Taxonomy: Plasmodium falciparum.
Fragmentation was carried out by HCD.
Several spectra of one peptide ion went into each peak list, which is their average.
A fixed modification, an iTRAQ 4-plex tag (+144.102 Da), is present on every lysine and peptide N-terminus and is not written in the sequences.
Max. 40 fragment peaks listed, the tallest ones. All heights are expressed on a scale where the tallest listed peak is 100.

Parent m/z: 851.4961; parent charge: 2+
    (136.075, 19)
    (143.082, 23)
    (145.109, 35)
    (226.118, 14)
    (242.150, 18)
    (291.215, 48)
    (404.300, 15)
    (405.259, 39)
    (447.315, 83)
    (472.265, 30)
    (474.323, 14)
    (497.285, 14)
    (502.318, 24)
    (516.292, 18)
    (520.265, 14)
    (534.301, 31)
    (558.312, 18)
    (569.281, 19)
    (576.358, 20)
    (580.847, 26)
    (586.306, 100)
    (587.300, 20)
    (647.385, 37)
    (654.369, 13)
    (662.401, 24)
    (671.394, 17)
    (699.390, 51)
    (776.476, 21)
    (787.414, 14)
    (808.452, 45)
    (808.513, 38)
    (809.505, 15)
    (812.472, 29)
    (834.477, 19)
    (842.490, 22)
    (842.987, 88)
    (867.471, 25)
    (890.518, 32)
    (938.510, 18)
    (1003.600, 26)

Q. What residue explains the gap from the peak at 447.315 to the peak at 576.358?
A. The gap is 129.043, which matches glutamate (E), residue mass 129.043.

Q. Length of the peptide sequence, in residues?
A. 12 residues in total.

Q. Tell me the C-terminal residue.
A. It is arginine (R).

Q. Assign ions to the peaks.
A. 447.315 y2+ | 576.358 y3+ | 776.476 y5+ | 890.518 y6+ | 1003.600 y7+ | 472.265 b3+ | 586.306 b4+ | 699.390 b5+ | 812.472 b6+ | 569.281 b4-NH3+ | 558.312 a4+ | 671.394 a5+ | 842.490 p-H2O++ | 842.987 p-NH3++ | 145.109 whole tag | 587.300 b4+ isotope

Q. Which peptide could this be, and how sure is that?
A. VNNNLLNSIEKR
How sure: 0.99

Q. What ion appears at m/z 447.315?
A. It is y2+ at m/z 447.315: the last 2 residues (KR), charge 1+.

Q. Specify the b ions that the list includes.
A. b3, b4, b5 and b6.

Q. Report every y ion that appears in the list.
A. y2, y3, y5, y6 and y7.